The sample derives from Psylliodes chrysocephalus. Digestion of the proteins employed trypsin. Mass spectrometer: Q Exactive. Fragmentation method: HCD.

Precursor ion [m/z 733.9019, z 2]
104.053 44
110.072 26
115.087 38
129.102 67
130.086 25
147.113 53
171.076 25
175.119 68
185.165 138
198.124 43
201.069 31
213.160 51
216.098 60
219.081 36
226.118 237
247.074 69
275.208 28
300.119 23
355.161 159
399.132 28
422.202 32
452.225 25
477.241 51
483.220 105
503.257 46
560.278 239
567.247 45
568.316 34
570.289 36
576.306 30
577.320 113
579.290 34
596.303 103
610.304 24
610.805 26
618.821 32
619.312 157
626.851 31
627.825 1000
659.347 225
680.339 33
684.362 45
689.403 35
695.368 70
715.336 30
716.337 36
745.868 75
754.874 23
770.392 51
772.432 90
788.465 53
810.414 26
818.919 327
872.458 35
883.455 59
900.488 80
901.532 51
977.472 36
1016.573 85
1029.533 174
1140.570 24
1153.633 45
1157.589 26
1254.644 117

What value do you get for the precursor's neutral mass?
Multiplying (m/z − 1.00728) by 2 gives a neutral mass of 1465.789 Da.

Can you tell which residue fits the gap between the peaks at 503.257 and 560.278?
The spacing of 57.021 matches glycine (G), whose residue mass is 57.021.

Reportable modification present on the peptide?
No, there is none to report.

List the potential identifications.
#1 VLPQEQIVGGNNAK, high, 99%

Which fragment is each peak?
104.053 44 [?]
110.072 26 [?]
115.087 38 [?]
129.102 67 [y1-H2O]
130.086 25 [y1-NH3]
147.113 53 [y1]
171.076 25 [?]
175.119 68 [?]
185.165 138 [a2]
198.124 43 [internal-PQ-CO]
201.069 31 [?]
213.160 51 [b2]
216.098 60 [?]
219.081 36 [?]
226.118 237 [internal-PQ]
247.074 69 [?]
275.208 28 [?]
300.119 23 [?]
355.161 159 [internal-PQE]
399.132 28 [?]
422.202 32 [?]
452.225 25 [?]
477.241 51 [?]
483.220 105 [internal-PQEQ]
503.257 46 [y5]
560.278 239 [y6]
567.247 45 [?]
568.316 34 [?]
570.289 36 [y11-H2O²⁺]
576.306 30 [?]
577.320 113 [?]
579.290 34 [?]
596.303 103 [internal-PQEQI]
610.304 24 [?]
610.805 26 [?]
618.821 32 [y12-H2O²⁺]
619.312 157 [y12-NH3²⁺]
626.851 31 [?]
627.825 1000 [y12²⁺]
659.347 225 [y7]
680.339 33 [?]
684.362 45 [y13²⁺]
689.403 35 [?]
695.368 70 [b6]
715.336 30 [?]
716.337 36 [?]
745.868 75 [?]
754.874 23 [?]
770.392 51 [?]
772.432 90 [y8]
788.465 53 [?]
810.414 26 [?]
818.919 327 [?]
872.458 35 [?]
883.455 59 [y9-NH3]
900.488 80 [y9]
901.532 51 [?]
977.472 36 [?]
1016.573 85 [?]
1029.533 174 [y10]
1140.570 24 [y11-NH3]
1153.633 45 [?]
1157.589 26 [y11]
1254.644 117 [y12]

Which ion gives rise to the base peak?
That's y12²⁺ at m/z 627.825, in other words the last 12 residues (PQEQIVGGNNAK), charge 2+.